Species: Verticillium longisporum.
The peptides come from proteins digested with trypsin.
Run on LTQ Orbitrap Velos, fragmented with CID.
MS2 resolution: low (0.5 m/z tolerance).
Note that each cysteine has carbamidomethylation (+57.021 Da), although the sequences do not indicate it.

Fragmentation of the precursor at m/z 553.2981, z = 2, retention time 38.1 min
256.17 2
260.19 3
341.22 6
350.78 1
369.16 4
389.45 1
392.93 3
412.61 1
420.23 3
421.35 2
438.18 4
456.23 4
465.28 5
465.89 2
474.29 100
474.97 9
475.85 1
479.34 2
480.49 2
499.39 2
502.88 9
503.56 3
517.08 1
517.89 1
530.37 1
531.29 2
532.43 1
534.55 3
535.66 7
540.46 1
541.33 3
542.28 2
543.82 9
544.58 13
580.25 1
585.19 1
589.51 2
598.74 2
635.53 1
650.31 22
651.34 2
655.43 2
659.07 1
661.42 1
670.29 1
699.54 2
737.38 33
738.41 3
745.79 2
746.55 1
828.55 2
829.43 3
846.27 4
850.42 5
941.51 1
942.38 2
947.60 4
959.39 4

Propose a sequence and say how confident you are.
TGPLSFNELK
Match probability: 0.99
Alternatives: n/a

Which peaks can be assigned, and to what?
{"y2": 260.19, "y5": 650.31, "y6": 737.38, "y7": 850.42, "y8": 947.60, "y8++": 474.29, "y9++": 502.88, "b4": 369.16, "b5": 456.23, "b8": 846.27, "b9": 959.39, "y8-H2O++": 465.28, "b5-H2O": 438.18, "b8-NH3": 829.43, "a4": 341.22, "p-H2O++": 544.58, "y5 isotope": 651.34, "y6 isotope": 738.41}

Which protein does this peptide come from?
carbonic anhydrase (BN1723_000503, A0A0G4M5T2), residues 1385 to 1394 (other genes whose proteins hold it: 7).

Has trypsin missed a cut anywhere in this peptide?
It has none.